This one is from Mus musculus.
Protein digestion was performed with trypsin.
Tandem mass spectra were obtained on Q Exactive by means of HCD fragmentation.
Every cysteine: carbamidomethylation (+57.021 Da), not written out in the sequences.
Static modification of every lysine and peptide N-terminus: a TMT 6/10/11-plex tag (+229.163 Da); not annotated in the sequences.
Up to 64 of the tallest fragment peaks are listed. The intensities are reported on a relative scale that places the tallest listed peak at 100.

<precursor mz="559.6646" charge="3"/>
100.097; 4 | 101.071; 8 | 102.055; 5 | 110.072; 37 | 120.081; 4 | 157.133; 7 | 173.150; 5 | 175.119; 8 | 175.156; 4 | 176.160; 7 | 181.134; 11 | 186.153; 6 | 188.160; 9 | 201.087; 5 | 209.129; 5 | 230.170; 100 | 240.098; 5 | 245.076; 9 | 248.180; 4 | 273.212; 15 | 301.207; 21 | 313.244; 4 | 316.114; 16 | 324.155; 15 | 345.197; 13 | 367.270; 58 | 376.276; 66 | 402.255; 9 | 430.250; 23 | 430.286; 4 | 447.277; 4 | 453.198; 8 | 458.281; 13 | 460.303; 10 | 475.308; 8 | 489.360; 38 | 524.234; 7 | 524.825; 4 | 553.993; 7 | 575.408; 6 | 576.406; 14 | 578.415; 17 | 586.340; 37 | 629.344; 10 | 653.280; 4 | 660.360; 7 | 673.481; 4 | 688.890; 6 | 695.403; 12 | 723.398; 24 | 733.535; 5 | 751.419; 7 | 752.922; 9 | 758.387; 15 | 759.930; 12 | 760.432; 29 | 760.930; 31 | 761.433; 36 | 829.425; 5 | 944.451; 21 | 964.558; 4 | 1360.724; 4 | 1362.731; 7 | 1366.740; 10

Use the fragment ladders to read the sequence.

Precursor m/z 559.6646, charge 3+, neutral mass 1675.972 Da.

b ladder (N-terminus first), start = proton (1.007):
b1 301.207: +300.200 = A with the terminal +229.16
b2 430.250: +129.043 = E
b4 629.344: +199.094 = possibly A + Q
b5 758.387: +129.043 = E
b6 829.425: +71.038 = A
b7 944.451: +115.026 = D
Mass difference, last b ion to MH+ minus H2O: 714.52 = a gap consistent with K(+229.16) + K(+229.16)

These steps get as far as AE<gap 199.094>EAD<gap 714.52>, leaving the gaps open.

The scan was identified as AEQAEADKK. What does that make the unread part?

199.094 Da is QA, whose residues add up to 199.096.
714.52 Da is K(tmt)K(tmt), whose residues add up to 714.516.
The peptide's calculated mass is 1675.971 Da.

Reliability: high, 99%
Assignments:
| m/z | ion |
|---|---|
| 376.276 | y(1) |
| 733.535 | y(2) |
| 367.270 | y(2)²⁺ |
| 460.303 | y(4)²⁺ |
| 524.825 | y(5)²⁺ |
| 688.890 | y(8)²⁺ |
| 301.207 | b(1) |
| 430.250 | b(2) |
| 629.344 | b(4) |
| 758.387 | b(5) |
| 829.425 | b(6) |
| 944.451 | b(7) |
| 273.212 | a(1) |
| 402.255 | a(2) |
| 553.993 | precursor-NH3³⁺ |
| 316.114 | EAD internal |
| 101.071 | imm. Q |
| 102.055 | imm. E |
| 230.170 | intact tag |